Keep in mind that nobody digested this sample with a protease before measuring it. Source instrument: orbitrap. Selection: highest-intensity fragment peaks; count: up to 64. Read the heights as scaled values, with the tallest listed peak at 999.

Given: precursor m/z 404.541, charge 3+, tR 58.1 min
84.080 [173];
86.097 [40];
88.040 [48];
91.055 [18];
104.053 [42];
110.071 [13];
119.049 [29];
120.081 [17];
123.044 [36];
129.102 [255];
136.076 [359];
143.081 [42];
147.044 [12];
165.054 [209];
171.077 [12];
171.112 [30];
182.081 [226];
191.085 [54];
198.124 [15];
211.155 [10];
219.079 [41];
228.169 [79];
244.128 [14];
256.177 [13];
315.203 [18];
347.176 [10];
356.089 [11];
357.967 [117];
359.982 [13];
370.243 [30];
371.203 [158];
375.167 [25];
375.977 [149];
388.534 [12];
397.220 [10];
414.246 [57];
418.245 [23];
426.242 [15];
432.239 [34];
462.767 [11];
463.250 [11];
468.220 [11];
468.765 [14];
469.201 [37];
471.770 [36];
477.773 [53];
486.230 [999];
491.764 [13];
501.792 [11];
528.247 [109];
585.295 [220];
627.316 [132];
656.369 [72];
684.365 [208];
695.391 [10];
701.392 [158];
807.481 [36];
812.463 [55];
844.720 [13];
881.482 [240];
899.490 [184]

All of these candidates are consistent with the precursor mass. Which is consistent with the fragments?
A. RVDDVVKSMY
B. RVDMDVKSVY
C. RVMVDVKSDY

Option A. b and y ions that find a matching peak: 10 for A, 3 for B and 2 for C.

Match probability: 99%
Fragment ions: 84.080: Imm-K-17 | 88.040: Imm-D | 104.053: Imm-M | 120.081: b2-17^2+ | 136.076: Imm-Y | 182.081: y1 | 191.085: internal SM-28 | 219.079: internal SM | 228.169: internal VK | 256.177: b2 | 315.203: internal VKS | 347.176: internal KSM | 371.203: b3 | 468.220: b4-18 | 469.201: b4-17 | 486.230: b4 | 528.247: y4 | 585.295: b5 | 627.316: y5 | 656.369: a6 | 684.365: b6 | 812.463: b7 | 881.482: b8-18 | 899.490: b8